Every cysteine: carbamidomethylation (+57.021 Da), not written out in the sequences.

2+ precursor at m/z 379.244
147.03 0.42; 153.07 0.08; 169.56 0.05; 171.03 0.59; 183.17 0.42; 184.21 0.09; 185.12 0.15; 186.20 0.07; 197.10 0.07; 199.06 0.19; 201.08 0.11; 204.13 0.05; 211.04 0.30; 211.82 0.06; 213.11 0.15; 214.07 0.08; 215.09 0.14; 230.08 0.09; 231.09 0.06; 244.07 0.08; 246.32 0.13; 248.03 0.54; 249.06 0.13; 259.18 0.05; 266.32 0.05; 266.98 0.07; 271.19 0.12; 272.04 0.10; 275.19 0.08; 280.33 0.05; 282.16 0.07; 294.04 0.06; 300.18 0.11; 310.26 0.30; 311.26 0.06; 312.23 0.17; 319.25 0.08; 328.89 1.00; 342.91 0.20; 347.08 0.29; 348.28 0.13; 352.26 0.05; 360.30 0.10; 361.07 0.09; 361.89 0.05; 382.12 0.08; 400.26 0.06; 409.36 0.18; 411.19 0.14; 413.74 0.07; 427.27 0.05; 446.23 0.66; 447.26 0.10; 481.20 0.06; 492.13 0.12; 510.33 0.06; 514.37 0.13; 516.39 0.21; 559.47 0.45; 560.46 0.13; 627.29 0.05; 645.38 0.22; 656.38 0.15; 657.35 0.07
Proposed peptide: TPIVVTK
Certainty: high
Could also be: nothing close
Elemental formula: C35H64N8O10 | Monoisotopic mass: 756.4745 Da | Bonds covered: 6 of 6 | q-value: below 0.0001 | Neutral mass: 756.473 Da | Order not fixed by the main ion series: none
Fragment annotation:
m/z 328.89: y6(2+)
m/z 446.23: y4
m/z 171.03: a2
m/z 248.03: y2
m/z 559.47: y5
m/z 147.03: y1
m/z 347.08: y3
m/z 199.06: b2
m/z 312.23: b3
m/z 656.38: y6
m/z 411.19: b4
m/z 560.46: y5+i
m/z 447.26: y4+i
m/z 230.08: y2-18
m/z 657.35: y6+i
m/z 294.04: b3-18
m/z 510.33: b5

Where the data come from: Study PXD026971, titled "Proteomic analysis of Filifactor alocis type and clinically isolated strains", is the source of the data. Origin (species): Filifactor alocis. Proteins were cut into peptides with trypsin. The instrument was Orbitrap Fusion, and the fragmentation method was HCD. The fragment scans are low resolution (about ±0.5 m/z).